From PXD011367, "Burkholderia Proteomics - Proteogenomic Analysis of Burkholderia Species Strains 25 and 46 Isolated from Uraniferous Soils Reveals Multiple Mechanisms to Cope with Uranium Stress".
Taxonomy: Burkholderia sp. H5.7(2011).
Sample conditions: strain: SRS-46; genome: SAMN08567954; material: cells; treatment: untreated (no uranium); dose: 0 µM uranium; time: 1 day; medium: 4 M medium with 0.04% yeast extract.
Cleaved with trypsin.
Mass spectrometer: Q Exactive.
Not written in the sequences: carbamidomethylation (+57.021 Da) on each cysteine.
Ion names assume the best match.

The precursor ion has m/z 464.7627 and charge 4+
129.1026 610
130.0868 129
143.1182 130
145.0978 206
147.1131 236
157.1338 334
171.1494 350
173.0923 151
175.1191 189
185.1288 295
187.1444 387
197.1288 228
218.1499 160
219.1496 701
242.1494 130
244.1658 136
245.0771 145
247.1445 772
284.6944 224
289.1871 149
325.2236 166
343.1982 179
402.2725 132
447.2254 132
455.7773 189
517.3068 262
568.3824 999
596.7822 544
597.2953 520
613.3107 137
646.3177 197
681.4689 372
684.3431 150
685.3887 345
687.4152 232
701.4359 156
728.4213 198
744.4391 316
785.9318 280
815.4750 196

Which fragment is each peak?
129.1026 → y1-H2O
130.0868 → y1-NH3
145.0978 → y3^2
147.1131 → y1
173.0923 → b2
218.1499 → y2
289.1871 → y3
343.1982 → y7^2
402.2725 → y4
685.3887 → y7
728.4213 → y14^2
785.9318 → y15^2

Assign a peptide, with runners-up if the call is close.
ATLDGLRKQSTPADIAAK (0.99)